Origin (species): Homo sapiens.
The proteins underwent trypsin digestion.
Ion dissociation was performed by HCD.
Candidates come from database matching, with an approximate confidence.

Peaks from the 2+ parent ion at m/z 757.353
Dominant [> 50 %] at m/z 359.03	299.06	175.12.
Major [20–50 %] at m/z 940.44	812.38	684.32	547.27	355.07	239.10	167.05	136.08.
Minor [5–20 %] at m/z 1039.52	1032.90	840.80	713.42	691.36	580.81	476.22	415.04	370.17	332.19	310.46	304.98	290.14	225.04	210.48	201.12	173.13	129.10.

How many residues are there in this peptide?
It contains 12 residues.

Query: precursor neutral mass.
(m/z − 1.00728) × 2 = 1512.691 Da.

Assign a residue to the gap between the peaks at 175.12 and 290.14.
For a gap of 115.02, the match is aspartate (D), with residue mass 115.03.

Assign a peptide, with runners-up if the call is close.
ISNC(cam)VQQHAWDR
Chance of being right: 0.99
Other candidates: n/a

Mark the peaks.
y1 at 175.12, y7 at 940.44, y6 at 812.38, y5 at 684.32, y4 at 547.27, y3 at 476.22, y8 at 1039.52, a2 at 173.13, b2 at 201.12, y2 at 290.14

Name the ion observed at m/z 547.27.
m/z 547.27 is labelled y4, which refers to the last 4 residues (AWDR), charge 1+.

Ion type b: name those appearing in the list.
b2.

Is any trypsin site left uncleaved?
No site was missed.